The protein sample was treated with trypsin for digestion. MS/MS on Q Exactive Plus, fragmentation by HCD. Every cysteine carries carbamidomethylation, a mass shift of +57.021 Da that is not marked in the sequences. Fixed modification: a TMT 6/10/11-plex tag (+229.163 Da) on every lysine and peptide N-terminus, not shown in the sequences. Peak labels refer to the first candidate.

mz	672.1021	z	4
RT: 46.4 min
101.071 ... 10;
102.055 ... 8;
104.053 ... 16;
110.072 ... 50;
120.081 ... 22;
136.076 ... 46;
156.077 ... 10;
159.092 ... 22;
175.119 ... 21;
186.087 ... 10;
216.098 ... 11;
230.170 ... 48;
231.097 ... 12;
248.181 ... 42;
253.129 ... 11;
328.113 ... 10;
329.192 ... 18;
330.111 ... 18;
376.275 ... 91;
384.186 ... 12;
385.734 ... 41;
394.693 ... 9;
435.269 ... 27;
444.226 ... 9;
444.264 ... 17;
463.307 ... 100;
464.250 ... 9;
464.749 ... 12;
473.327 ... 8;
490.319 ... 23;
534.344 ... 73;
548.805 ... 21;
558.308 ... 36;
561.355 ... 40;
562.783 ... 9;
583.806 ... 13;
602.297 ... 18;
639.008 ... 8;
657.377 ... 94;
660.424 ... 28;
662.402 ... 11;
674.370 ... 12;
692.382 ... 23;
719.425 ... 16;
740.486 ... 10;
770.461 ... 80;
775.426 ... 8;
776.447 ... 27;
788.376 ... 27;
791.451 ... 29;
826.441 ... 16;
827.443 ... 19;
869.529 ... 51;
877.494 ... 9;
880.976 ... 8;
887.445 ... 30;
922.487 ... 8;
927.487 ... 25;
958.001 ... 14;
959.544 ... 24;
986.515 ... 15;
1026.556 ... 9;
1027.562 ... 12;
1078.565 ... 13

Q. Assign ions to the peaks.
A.
376.28	y1 +K
463.31	y2 +S
534.34	y3 +A
662.40	y4 +Q
719.43	y5 +G
776.45	y6 +G
877.49	y7 +T
1078.57	y9 +SN
444.26	b2 +DV
558.31	b3 +N
657.38	b4 +V
770.46	b5 +L
869.53	b6 +V
186.09	internal-GQ
216.10	internal-NT
231.10	internal-TE
101.07	immonium Q
102.06	immonium E
104.05	immonium M
136.08	immonium Y
230.17	whole tag

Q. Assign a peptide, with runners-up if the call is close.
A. DVNVLVMDTEVYSNTGGQASK
Match confidence: 99%

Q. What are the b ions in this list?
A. b2, b3, b4, b5 and b6.